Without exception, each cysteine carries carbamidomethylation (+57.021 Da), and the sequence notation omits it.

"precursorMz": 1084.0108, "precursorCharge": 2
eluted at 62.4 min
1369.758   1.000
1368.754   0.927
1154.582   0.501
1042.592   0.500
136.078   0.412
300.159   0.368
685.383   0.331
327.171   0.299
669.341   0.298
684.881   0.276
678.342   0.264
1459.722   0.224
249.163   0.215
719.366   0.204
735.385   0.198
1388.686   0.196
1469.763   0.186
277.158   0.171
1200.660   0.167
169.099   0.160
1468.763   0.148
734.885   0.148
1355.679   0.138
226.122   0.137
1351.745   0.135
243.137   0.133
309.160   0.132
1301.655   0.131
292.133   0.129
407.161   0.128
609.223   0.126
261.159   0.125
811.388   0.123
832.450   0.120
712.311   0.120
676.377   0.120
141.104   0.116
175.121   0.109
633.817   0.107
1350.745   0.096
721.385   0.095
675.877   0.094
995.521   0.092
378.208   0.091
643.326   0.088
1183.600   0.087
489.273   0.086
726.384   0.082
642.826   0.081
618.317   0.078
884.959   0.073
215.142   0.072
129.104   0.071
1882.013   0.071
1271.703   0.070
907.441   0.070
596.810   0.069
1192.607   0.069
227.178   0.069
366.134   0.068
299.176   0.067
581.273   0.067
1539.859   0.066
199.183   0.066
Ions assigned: 175.12 is y1+; 581.27 is y4+; 712.31 is y5+; 811.39 is y6+; 1154.58 is y9+; 1301.66 is y10+; 1388.69 is y11+; 1459.72 is y12+; 366.13 is b3+; 609.22 is b5+; 136.08 is imm. Y
Best match: SDYQDVASFPFVVMYQDR
Confidence: secure, 99%
Modified residues: none
Theoretical neutral mass: 2165.9728 Da
Precursor error: +15.8 ppm
Matched intensity: 18%
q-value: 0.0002
From protein: tRNA pseudouridine synthase B (truB, A0AAW9K0R4)
Residues: 263-280
Organism: Carnobacterium maltaromaticum
Neutral mass: 2166.007 Da
Residues the ladder does not order: S1-Y3, Q4-D5, P10-V12, Y15-D17

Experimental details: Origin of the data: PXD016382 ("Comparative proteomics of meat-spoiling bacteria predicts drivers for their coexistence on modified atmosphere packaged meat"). The sample: material: bacterial cells; medium: meat simulation medium; time: exponential growth phase. The digest was prepared with trypsin. Run on Q Exactive HF-X, fragmented with HCD.